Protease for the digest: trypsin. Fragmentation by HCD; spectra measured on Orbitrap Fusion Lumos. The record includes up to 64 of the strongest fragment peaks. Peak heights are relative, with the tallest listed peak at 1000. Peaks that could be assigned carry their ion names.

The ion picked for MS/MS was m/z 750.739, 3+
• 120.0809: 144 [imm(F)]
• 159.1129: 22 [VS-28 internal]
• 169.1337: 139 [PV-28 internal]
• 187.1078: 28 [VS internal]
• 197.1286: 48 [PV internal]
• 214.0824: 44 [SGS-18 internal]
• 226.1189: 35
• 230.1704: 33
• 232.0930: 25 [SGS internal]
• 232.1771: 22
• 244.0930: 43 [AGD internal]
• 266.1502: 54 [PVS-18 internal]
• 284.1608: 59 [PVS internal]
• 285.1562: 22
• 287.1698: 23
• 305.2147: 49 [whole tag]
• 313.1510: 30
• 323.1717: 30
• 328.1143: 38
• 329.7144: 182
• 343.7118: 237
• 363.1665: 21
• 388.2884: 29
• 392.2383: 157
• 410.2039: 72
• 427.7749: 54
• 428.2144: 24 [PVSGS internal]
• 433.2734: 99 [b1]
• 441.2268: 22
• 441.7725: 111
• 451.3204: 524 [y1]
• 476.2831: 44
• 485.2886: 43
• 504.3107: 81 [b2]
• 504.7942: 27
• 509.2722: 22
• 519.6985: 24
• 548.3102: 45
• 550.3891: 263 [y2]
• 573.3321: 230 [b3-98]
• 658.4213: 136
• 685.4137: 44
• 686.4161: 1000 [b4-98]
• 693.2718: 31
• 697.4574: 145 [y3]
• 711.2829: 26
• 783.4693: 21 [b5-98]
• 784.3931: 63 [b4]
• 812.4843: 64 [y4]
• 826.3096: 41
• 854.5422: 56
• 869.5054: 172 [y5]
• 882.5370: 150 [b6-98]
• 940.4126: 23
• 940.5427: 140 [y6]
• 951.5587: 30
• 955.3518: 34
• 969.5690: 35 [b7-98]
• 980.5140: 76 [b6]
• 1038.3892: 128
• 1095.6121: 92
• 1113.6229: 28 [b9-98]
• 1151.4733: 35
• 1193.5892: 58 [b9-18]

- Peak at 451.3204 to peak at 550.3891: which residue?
  A difference of 99.0687 is observed; it matches valine (V), residue mass 99.0684.

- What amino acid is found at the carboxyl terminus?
  That is lysine (K).

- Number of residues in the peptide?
  16 amino acid residues.

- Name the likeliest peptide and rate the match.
  1) [TMTpro]-QAS[Phospho]LPVSGSVAGDFVK[TMTpro] (confidence 0.99)

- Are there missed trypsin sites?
  None.

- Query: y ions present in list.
  y1, y2, y3, y4, y5 and y6.

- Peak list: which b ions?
  b1, b2, b4 and b6.

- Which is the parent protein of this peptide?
  Serine/threonine-protein kinase WNK2 (WNK2, Q9Y3S1), residues 1860 to 1875.